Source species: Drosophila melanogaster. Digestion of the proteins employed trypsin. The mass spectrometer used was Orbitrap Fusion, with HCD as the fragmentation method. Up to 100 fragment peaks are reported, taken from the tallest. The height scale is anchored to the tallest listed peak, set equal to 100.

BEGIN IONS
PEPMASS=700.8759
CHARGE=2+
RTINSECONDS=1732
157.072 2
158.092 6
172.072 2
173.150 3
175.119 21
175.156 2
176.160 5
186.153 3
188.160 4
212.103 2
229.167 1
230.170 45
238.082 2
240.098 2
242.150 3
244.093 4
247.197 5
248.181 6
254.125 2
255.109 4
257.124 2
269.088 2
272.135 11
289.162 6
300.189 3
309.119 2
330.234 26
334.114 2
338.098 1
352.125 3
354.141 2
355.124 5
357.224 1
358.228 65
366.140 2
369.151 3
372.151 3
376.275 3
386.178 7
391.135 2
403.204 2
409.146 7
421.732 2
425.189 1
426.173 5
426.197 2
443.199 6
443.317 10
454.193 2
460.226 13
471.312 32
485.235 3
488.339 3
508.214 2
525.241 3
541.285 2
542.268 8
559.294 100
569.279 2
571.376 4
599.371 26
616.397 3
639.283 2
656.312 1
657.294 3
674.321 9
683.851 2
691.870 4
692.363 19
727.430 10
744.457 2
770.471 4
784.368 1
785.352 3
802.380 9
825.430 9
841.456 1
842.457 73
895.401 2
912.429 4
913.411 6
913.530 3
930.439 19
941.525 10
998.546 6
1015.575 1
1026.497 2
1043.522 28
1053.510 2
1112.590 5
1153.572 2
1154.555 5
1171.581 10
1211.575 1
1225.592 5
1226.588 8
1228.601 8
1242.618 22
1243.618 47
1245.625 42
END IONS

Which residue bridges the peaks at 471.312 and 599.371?
Observed 128.059, residue mass 128.059, matched to glutamine (Q).

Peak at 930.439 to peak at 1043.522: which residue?
The observed gap, 113.083, agrees with the residue mass of leucine or isoleucine (L/I), 113.084.

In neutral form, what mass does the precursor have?
It comes to 1399.737 Da, via (m/z − 1.00728) × 2.

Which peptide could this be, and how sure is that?
  [+229.1629]-QIQQDVGNNR | 99%

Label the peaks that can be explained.
- 559.29: y5
- 842.46: b5
- 358.23: b1
- 230.17: intact tag
- 471.31: b2
- 1043.52: y9
- 599.37: b3
- 330.23: a1
- 175.12: y1
- 692.36: prec-NH3++
- 930.44: y8
- 460.23: y4
- 272.14: y2-NH3
- 443.32: a2
- 727.43: b4
- 941.53: b6
- 674.32: y6
- 825.43: b5-NH3
- 802.38: y7
- 542.27: y5-NH3
- 386.18: y3-NH3
- 998.55: b7
- 913.41: y8-NH3
- 158.09: y1-NH3
- 443.20: y4-NH3
- 289.16: y2
- 1112.59: b8
- 571.38: a3
- 244.09: QD internal
- 912.43: y8-H2O
- 691.87: prec-H2O++
- 657.29: y6-NH3
- 242.15: IQ internal
- 785.35: y7-NH3
- 913.53: a6
- 372.15: QQD internal
- 485.24: IQQD internal
- 1026.50: y9-NH3
- 403.20: y3
- 172.07: GN internal
- 257.12: QQ internal
- 784.37: y7-H2O
- 656.31: y6-H2O